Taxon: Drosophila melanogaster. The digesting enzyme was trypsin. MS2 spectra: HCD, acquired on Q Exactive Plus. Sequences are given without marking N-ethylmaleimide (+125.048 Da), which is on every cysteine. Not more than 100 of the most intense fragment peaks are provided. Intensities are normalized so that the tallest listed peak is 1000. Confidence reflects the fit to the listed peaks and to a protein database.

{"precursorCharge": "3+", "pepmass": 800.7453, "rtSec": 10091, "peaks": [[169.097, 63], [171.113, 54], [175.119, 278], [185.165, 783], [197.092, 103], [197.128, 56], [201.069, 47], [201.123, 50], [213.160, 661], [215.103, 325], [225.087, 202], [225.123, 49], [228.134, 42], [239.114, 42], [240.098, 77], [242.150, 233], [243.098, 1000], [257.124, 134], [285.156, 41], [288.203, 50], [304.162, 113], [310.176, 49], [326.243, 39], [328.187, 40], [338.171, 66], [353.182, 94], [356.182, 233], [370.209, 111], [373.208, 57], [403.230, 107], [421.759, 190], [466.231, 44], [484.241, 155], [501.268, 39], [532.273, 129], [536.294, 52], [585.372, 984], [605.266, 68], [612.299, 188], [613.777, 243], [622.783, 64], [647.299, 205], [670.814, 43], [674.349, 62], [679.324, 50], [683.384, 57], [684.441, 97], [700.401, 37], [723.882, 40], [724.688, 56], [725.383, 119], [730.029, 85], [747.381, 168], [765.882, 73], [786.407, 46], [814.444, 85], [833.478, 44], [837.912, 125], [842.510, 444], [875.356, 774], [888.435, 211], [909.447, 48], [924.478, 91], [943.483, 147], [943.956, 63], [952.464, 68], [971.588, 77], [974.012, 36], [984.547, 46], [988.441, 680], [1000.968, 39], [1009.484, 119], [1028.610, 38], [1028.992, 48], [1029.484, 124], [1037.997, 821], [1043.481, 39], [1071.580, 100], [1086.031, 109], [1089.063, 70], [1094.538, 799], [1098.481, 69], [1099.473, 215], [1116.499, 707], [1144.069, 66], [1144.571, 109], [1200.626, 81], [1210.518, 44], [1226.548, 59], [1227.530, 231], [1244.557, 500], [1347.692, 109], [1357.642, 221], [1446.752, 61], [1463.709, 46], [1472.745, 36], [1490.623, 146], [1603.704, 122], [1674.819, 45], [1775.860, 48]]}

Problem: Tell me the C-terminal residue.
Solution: Arginine, symbol R.

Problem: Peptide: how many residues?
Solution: 20 residues.

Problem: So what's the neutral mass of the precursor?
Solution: Applying (m/z − 1.00728) × 3 yields 2399.214 Da.

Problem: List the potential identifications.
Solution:
1. IVIGNQTCVFEKENDPSLLR | 0.99

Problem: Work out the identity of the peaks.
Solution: 585.372 [y5], 1037.997 [y17 2+], 1094.538 [y18 2+], 185.165 [a2], 213.160 [b2], 175.119 [y1], 888.435 [y14 2+], 943.483 [y8], 837.912 [y13 2+], 1029.484 [y17-NH3 2+], 1009.484 [y16 2+], 1086.031 [y18-NH3 2+], 1347.692 [y11], 1144.571 [y19 2+ 13C], 1071.580 [y9], 730.029 [y18 3+], 814.444 [y7], 952.464 [y15 2+], 1144.069 [y19 2+], 943.956 [y15-NH3 2+], 674.349 [y11 2+], 1446.752 [y12], 536.294 [y9 2+], 288.203 [y2], 1028.992 [y17-H2O 2+], 1775.860 [y14], 1674.819 [y13], 285.156 [int. IGN], 723.882 [y12 2+], 1000.968 [y16-NH3 2+], 326.243 [b3], 700.401 [y6]